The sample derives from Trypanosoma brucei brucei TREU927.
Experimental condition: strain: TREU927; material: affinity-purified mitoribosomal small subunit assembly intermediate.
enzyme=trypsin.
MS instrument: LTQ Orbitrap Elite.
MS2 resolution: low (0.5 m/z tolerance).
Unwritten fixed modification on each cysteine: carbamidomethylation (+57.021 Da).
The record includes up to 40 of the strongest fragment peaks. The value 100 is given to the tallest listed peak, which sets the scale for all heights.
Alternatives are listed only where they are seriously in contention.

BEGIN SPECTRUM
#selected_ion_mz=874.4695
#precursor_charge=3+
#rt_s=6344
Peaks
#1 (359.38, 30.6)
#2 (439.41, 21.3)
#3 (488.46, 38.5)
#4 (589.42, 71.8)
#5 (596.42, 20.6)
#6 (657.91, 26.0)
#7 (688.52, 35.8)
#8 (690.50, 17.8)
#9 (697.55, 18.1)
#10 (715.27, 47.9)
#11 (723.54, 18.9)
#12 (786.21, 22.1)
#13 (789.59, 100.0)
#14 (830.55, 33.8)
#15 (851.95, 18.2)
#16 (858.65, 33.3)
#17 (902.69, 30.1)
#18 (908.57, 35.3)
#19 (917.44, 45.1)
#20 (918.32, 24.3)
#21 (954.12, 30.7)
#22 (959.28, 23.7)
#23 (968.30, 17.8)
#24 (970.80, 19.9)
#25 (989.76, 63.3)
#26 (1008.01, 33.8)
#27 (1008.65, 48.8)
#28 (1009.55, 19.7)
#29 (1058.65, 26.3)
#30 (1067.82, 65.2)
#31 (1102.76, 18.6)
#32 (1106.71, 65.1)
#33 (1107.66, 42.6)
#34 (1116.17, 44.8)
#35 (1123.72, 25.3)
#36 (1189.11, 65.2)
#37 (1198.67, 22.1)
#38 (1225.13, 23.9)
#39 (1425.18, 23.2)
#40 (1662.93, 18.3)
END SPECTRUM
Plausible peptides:
* LMFPILDEFSPTQLSLTVTELAR, confident
PTMs: none; Molecular formula: C120H193N27O36S; Monoisotopic mass: 2620.3822 Da; Matched intensity: 59%; Observed mass: 2620.387 Da
Matched peaks: 359.38 (y3); 488.46 (y4); 589.42 (y5); 688.52 (y6); 697.55 (b6-H2O); 715.27 (y13 2+); 789.59 (y7); 830.55 (b7); 902.69 (y8); 917.44 (b16 2+); 954.12 (y17 2+); 989.76 (y9); 1067.82 (b19 2+); 1102.76 (y10); 1106.71 (b9); 1107.66 (b9 13C); 1189.11 (b21 2+ or y21 2+); 1662.93 (y15)